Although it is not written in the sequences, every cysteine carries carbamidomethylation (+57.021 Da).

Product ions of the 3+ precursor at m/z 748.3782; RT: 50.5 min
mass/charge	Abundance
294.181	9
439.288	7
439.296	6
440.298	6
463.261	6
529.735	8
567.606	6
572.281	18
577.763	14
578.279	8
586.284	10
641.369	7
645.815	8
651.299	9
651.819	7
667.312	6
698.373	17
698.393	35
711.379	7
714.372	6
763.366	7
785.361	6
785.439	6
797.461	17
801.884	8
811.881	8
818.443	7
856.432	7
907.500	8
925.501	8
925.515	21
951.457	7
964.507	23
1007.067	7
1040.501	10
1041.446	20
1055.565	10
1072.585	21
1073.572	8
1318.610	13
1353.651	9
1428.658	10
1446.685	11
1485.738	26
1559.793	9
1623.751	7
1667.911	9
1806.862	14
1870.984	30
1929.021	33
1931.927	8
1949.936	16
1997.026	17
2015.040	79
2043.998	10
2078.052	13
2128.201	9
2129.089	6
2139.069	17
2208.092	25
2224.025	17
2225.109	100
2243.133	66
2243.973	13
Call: NNSGDSVRNNLFQVGLAYKF - confident, 99%
Modified residues: none; Molecular formula: C99H151N29O31; Monoisotopic mass: 2242.1131 Da; Mass error: -0.1 ppm; Intensity explained: 51%; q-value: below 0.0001
Peaks accounted for: 294.181 y2+; 641.369 y5+; 698.393 y6+; 797.461 y7+; 925.515 y8+; 463.261 y8++; 1072.585 y9+; 785.439 y13++; 1870.984 y16+; 964.507 y17++; 2015.040 y18+; 2129.089 y19+; 529.735 b10++; 586.284 b11++; 1318.610 b12+; 1446.685 b13+; 801.884 b15++; 1949.936 b18+; 2078.052 b19+; 1055.565 y9-NH3+; 1997.026 y18-H2O+; 1041.446 b10-NH3+; 577.763 b11-NH3++; 651.299 b12-NH3++; 1428.658 b13-H2O+; 1931.927 b18-H2O+; 2243.133 precursor+

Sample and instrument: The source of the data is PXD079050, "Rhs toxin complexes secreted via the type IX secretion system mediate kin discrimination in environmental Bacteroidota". Species sampled: Chryseobacterium nematophagum. Sample conditions: material: culture supernatant (secreted proteins); time: overnight culture; extract: TCA precipitation. Proteins were digested with trypsin. Note that the instrument was timsTOF HT.